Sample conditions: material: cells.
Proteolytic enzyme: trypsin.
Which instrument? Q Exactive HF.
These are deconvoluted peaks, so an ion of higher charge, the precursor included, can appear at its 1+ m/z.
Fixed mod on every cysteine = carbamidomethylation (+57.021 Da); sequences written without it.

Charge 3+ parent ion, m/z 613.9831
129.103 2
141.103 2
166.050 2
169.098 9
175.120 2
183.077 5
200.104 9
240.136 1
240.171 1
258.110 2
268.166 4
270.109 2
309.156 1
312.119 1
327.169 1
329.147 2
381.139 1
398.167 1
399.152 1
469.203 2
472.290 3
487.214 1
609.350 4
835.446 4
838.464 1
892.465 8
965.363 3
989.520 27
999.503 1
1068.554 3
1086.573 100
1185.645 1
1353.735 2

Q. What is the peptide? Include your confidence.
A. {"AQESAPAVPPGPEHPVTR": "99%"}

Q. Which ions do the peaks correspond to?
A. 1086.573 (y10), 989.520 (y9), 200.104 (b2), 169.098 (internal AP), 892.465 (y8), 183.077 (b2-NH3), 268.166 (internal PAV), 835.446 (y7), 609.350 (y5), 1068.554 (y10-H2O), 472.290 (y4), 329.147 (b3), 175.120 (y1), 141.103 (internal AP-CO), 1353.735 (y13), 469.203 (b5-H2O), 258.110 (internal QE), 1185.645 (y11), 327.169 (internal SAPA), 398.167 (b4-H2O), 240.136 (internal APA), 487.214 (b5), 399.152 (b4-NH3), 312.119 (b3-NH3)

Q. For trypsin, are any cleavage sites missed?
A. No missed cleavages.